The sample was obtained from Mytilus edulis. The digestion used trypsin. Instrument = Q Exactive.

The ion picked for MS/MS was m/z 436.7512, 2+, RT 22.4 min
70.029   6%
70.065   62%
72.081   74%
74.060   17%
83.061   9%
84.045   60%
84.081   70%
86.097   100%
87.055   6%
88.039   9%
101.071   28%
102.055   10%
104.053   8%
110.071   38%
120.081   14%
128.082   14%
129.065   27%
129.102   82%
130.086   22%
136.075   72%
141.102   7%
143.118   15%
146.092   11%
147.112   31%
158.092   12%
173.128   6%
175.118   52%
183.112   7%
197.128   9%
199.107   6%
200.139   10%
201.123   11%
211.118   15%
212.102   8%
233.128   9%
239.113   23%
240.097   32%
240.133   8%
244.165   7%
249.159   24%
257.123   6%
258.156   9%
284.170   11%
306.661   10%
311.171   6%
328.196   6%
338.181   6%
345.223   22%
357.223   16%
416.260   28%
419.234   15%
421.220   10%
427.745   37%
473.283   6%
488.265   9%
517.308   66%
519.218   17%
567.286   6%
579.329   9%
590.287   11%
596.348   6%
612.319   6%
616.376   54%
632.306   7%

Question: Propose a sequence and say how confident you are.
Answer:
* QQVTAGIR | 99%

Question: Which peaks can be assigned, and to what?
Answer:
- 175.118: y1
- 345.223: y3
- 416.260: y4
- 517.308: y5
- 616.376: y6
- 257.123: b2
- 158.092: y1-NH3
- 239.113: b2-H2O
- 240.097: b2-NH3
- 338.181: b3-H2O
- 567.286: b6-H2O
- 101.071: a1
- 328.196: a3
- 427.745: prec-H2O++
- 72.081: V immonium
- 74.060: T immonium
- 84.045: Q-NH3 immonium
- 86.097: L/I immonium

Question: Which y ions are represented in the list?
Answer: y1, y3, y4, y5 and y6.